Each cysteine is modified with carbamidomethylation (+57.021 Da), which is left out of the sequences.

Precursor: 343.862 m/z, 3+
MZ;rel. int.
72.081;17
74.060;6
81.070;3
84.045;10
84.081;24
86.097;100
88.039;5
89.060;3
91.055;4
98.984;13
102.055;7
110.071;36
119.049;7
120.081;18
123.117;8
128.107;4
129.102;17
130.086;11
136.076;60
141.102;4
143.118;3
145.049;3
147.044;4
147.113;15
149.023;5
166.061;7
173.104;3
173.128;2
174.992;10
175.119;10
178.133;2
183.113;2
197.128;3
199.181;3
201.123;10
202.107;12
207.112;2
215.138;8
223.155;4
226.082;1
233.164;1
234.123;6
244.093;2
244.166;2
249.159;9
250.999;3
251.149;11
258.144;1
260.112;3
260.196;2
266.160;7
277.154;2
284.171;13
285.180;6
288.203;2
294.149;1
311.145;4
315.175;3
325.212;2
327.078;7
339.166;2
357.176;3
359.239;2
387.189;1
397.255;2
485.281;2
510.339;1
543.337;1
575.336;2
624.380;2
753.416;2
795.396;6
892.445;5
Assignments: {"74.06": "y1^2", "84.05": "imm(E-18)", "84.08": "imm(K-17)", "86.10": "imm(L/I)", "102.06": "imm(E)", "110.07": "imm(H)", "129.10": "y1-18", "130.09": "y1-17", "136.08": "imm(Y)", "147.11": "y1", "223.16": "int IH-28", "226.08": "int EN-18", "244.09": "int EN", "249.16": "a2", "251.15": "int IH", "266.16": "y2-18", "277.15": "b2", "284.17": "y2", "339.17": "int LEN-18", "357.18": "int LEN", "397.26": "y3", "510.34": "y4", "624.38": "y5"}
Match: YLENLIHK
Probability: 0.99
PTMs: none
Formula: C48H76N12O13
Intensity explained: 59%
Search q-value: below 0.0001
Protein: Snf7-related (G4VK08)
Residues: 70-77
Observed mass: 1028.564 Da
Order not shown by the fragments: Y1-L2

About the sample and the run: Taxon: Schistosoma mansoni. Protease for the digest: trypsin.